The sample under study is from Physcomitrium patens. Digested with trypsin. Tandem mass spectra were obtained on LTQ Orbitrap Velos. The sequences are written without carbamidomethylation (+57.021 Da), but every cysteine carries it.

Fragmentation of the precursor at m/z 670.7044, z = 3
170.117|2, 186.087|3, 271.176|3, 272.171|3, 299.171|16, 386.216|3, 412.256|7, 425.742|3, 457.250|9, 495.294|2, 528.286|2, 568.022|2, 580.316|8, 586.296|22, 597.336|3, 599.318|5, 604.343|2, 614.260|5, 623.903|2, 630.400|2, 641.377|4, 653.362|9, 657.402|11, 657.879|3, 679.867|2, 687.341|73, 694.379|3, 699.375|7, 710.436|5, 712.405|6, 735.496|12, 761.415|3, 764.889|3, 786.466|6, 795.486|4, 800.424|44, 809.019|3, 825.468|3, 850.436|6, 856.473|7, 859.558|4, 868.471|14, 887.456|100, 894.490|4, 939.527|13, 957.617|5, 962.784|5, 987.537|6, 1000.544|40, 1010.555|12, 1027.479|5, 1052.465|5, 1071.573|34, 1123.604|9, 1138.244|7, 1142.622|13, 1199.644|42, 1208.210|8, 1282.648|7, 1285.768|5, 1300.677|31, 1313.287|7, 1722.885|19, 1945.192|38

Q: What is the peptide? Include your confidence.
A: NALLGGALTGAALSLTEANPR
Estimated probability: 99%

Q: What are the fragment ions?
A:
  186.087 b2
  271.176 a3
  272.171 y2
  299.171 b3
  386.216 y3
  412.256 b4
  457.250 y4
  580.316 b7-17
  586.296 y5
  597.336 b7
  687.341 y6
  800.424 y7
  856.473 y18^2
  887.456 y8
  939.527 b11
  1000.544 y9
  1010.555 b12
  1071.573 y10
  1142.622 y11
  1199.644 y12
  1300.677 y13

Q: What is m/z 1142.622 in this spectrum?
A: The ion observed at m/z 1142.622 is y11. It represents the last 11 residues (AALSLTEANPR), charge 1+.